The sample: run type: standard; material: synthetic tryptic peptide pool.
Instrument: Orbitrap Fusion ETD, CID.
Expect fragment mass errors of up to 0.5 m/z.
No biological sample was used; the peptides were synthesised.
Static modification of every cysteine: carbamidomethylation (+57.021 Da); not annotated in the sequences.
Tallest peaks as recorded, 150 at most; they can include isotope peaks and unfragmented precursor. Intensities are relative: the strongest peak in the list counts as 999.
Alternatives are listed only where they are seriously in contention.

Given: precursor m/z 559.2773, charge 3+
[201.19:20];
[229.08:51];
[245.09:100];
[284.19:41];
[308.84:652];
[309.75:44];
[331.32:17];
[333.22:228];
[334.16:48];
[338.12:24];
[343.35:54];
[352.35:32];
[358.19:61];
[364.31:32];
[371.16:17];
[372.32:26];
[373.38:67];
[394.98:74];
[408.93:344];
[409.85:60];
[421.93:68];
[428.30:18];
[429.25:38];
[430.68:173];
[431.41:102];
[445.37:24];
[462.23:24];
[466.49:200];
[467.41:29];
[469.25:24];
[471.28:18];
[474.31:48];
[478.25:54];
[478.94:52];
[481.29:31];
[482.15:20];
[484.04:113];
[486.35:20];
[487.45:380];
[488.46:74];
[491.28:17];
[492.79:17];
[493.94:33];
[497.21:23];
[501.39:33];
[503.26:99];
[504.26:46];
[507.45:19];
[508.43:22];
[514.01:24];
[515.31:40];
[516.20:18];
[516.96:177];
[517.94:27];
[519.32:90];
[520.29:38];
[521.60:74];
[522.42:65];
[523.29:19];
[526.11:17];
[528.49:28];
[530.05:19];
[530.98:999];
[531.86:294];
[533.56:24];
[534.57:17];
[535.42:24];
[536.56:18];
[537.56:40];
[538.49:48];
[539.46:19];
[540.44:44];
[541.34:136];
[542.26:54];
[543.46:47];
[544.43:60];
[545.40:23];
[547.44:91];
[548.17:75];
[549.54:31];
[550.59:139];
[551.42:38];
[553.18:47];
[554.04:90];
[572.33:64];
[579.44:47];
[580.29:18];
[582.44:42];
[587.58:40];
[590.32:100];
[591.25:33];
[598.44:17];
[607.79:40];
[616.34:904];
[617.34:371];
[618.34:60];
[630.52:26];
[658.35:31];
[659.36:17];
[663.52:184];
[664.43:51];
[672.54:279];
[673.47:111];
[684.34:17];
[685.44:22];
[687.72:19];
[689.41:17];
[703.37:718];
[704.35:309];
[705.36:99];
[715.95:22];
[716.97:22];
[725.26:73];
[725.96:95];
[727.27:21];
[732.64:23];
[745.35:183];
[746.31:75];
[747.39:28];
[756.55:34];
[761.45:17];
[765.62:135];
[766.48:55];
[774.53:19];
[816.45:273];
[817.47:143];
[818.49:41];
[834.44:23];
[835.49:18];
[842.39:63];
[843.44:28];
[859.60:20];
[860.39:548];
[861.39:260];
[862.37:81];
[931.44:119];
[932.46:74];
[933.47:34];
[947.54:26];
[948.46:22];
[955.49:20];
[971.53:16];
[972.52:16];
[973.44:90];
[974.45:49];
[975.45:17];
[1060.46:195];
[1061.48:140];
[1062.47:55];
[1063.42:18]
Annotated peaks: 333.22 is y2+ +WK; 462.23 is y3+ +E; 519.32 is y4+ +G; 616.34 is y5+ +P; 308.84 is y5++; 745.35 is y6+ +E; 860.39 is y7+ +D; 430.68 is y7++; 973.44 is y8+ +L; 487.45 is y8++; 503.26 is b4+; 590.32 is b5+ +S; 703.37 is b6+ +I; 816.45 is b7+ +L; 408.93 is b7++; 931.44 is b8+ +D; 466.49 is b8++; 1060.46 is b9+ +E; 530.98 is b9++; 672.54 is b12++ +PGE; 663.52 is b12-H2O++; 765.62 is b13++ or y13-H2O++; 520.29 is y4+ 13C; 591.25 is b5+ 13C; 617.34 is y5+ 13C; 704.35 is b6+ 13C; 746.31 is y6+ 13C; 817.47 is b7+ 13C; 861.39 is y7+ 13C; 932.46 is b8+ 13C; 974.45 is y8+ 13C; 1061.48 is b9+ 13C
Match: KGWMSILDEPGEWK
Assignment confidence: very strong
Modified residues: none
Calculated mass: 1674.8076 Da
Bond coverage: 9 of 13
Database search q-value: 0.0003